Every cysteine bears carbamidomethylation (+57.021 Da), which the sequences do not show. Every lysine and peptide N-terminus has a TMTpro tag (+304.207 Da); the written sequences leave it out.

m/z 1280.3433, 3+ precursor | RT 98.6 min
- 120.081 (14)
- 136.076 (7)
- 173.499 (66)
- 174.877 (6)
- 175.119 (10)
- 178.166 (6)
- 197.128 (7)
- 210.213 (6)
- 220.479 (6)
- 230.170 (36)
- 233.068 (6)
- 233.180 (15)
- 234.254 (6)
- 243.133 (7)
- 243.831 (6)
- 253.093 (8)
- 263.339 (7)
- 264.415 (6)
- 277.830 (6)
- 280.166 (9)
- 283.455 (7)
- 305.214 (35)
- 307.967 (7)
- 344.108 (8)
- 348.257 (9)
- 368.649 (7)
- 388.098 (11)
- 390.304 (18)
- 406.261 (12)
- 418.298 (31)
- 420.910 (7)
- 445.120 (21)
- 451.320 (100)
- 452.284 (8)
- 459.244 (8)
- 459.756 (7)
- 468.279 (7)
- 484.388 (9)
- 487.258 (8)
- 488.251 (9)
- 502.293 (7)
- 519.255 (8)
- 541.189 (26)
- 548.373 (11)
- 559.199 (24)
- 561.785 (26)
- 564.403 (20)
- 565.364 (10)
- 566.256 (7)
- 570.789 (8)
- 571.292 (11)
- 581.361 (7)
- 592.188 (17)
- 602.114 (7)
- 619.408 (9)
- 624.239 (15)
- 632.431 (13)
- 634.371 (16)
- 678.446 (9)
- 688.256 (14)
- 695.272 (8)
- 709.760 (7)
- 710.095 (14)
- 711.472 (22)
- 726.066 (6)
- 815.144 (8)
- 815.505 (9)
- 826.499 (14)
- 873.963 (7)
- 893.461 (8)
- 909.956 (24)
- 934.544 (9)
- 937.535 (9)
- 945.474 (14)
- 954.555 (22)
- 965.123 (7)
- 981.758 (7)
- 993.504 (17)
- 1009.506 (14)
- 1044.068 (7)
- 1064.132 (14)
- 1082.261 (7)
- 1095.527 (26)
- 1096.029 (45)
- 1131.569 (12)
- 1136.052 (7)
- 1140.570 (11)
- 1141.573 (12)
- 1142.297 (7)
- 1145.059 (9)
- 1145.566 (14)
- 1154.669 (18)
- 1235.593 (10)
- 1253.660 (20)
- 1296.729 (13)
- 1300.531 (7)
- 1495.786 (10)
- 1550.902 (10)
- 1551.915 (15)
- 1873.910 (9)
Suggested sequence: LESEETFILEAHDAQGDVPVTVTVQDFLK, confident, 99%
PTMs: only the fixed ones
Matched intensity: 42%
Bond coverage: 17 of 28
Organism: Rattus norvegicus
Explained peaks: 451.320 is y1; 564.403 is y2; 711.472 is y3; 826.499 is y4; 954.555 is y5; 1154.669 is y7; 1550.902 is y11; 418.298 is b1; 634.371 is b3; 993.504 is b6; 1140.570 is b7; 1253.660 is b8; 1495.786 is b10; 909.956 is b13++; 945.474 is b14++; 1009.506 is b15++; 1095.527 is b17++; 1145.059 is b18++; 937.535 is y5-NH3; 1136.052 is b18-H2O++; 390.304 is a1; 120.081 is immonium F; 305.214 is tag ion; 1096.029 is b17++ M+1; 1141.573 is b7 M+1; 1145.566 is b18++ M+1; 1551.915 is y11 M+1

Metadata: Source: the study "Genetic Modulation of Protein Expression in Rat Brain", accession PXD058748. Organism of origin: Rattus norvegicus. Experimental condition: material: whole brain. Enzyme used for proteolysis: trypsin. The instrument was Orbitrap Fusion, and the fragmentation method was HCD.